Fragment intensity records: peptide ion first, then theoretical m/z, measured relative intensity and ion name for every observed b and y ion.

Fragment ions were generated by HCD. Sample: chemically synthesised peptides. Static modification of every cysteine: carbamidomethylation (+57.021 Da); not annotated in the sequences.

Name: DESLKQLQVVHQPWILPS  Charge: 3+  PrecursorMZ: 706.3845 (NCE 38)
```
106.050=3% <y1>;
203.103=100% <y2>;
245.077=9% <b2>;
316.187=5% <y3>;
332.109=9% <b3>;
445.193=2% <b4>;
471.748=1% <b8++>;
521.282=2% <b9++>;
573.288=1% <b5>;
639.346=7% <b11++>;
652.362=1% <y11++>;
701.346=4% <b6>;
703.375=14% <b12++>;
708.904=1% <y12++>;
751.902=2% <b13++>;
814.430=4% <b7>;
844.941=2% <b14++>;
901.483=1% <b15++>;
942.489=2% <b8>;
1041.557=3% <b9>;
1140.626=3% <b10>;
1277.685=2% <b11>;
1405.743=1% <b12>
```

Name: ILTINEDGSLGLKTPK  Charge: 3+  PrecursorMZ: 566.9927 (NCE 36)
```
147.113=21% <y1>;
227.175=83% <b2>;
244.166=100% <y2>;
322.211=7% <y6++>;
328.223=24% <b3>;
345.213=59% <y3>;
378.753=2% <y7++>;
422.269=2% <y8++>;
450.779=11% <y9++>;
473.308=23% <y4>;
508.293=13% <y10++>;
572.814=15% <y11++>;
586.392=14% <y5>;
629.836=75% <y12++>;
643.414=80% <y6>;
677.882=8% <b13++>;
686.378=23% <y13++>;
728.406=7% <b14++>;
736.901=29% <y14++>;
756.498=27% <y7>;
793.443=9% <y15++>;
843.530=14% <y8>;
900.551=63% <y9>;
1015.578=68% <y10>;
1144.621=32% <y11>;
1258.664=60% <y12>;
1371.748=2% <y13>
```

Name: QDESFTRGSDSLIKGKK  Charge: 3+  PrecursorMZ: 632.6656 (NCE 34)
```
147.113=100% <y1>;
244.093=31% <b2>;
275.208=45% <y2>;
332.229=79% <y3>;
387.266=18% <y7++>;
460.324=67% <y4>;
573.408=52% <y5>;
645.380=54% <y12++>;
718.915=62% <y13++>;
762.431=95% <y14++>;
773.524=26% <y7>;
826.952=59% <y15++>;
884.465=52% <y16++>;
888.551=12% <y8>
```

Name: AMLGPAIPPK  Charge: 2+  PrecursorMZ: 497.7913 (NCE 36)
```
147.113=34% <y1>;
203.085=17% <b2>;
244.166=21% <y2>;
311.700=8% <y6++>;
340.211=3% <y7++>;
341.218=100% <y3>;
454.302=3% <y4>;
622.392=6% <y6>;
679.414=12% <y7>;
792.498=6% <y8>
```

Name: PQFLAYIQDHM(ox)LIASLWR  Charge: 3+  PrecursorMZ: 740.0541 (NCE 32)
```
175.119=22% <y1>;
226.119=100% <b2>;
373.187=46% <b3>;
561.314=14% <y4>;
571.811=7% <y9++>;
632.352=28% <y5>;
745.436=25% <y6>;
749.895=15% <y12++>;
831.427=19% <y13++>;
858.520=21% <y7>;
866.946=28% <y14++>;
923.488=23% <y15++>;
997.022=38% <y16++>;
1005.555=11% <y8>
```

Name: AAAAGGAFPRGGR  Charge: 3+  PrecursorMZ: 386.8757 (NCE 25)
```
143.081=20% <b2>;
175.119=1% <y1>;
214.119=9% <b3>;
271.662=1% <y5++>;
285.156=1% <b4>;
289.162=1% <y3>;
345.196=1% <y6++>;
380.714=1% <y7++>;
409.225=7% <y8++>;
437.736=60% <y9++>;
473.254=60% <y10++>;
508.773=100% <y11++>;
542.316=1% <y5>;
544.291=12% <y12++>
```

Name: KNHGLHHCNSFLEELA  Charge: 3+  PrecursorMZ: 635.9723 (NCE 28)
```
203.139=17% <y2>;
593.270=6% <b10++>;
666.804=28% <b11++>;
687.369=4% <b6>;
723.346=42% <b12++>;
787.868=48% <b13++>;
824.427=3% <b7>;
852.389=100% <b14++>;
889.407=9% <y15++>;
908.931=3% <b15++>
```

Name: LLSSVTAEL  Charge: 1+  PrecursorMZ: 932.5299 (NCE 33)
```
132.102=1% <y1>;
227.175=100% <b2>;
261.145=16% <y2>;
314.207=37% <b3>;
332.182=7% <y3>;
401.239=15% <b4>;
433.229=9% <y4>;
500.308=13% <b5>;
532.298=4% <y5>;
601.356=13% <b6>;
672.393=9% <b7>;
801.435=4% <b8>
```